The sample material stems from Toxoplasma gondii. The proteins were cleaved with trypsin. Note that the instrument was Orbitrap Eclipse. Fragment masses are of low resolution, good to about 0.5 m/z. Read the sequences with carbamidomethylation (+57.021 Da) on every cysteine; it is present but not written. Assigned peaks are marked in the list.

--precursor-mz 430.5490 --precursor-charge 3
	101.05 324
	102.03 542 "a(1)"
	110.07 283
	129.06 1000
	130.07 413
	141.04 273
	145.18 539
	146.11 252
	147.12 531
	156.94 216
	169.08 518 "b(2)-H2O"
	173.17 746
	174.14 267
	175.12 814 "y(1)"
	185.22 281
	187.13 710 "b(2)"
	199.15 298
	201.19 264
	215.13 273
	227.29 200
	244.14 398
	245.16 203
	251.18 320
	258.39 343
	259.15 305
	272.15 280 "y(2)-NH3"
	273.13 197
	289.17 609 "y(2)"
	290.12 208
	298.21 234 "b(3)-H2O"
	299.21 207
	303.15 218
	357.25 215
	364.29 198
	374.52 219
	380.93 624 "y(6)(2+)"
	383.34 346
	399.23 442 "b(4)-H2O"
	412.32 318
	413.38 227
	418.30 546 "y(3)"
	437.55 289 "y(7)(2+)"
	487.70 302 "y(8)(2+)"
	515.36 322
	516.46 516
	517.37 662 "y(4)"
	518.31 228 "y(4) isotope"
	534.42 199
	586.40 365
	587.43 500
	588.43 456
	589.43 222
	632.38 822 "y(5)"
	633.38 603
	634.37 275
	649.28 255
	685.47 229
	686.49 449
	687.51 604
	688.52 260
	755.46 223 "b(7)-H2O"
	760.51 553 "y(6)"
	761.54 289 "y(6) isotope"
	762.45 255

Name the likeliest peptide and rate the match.
1. EGETLKDVENR (99%)

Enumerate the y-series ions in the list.
y1, y2, y3, y4, y5, y6, y7 and y8.

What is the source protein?
Eukaryotic translation initiation factor 3 subunit G (TGME49_294670, A0A125YLN3), residues 179 to 189.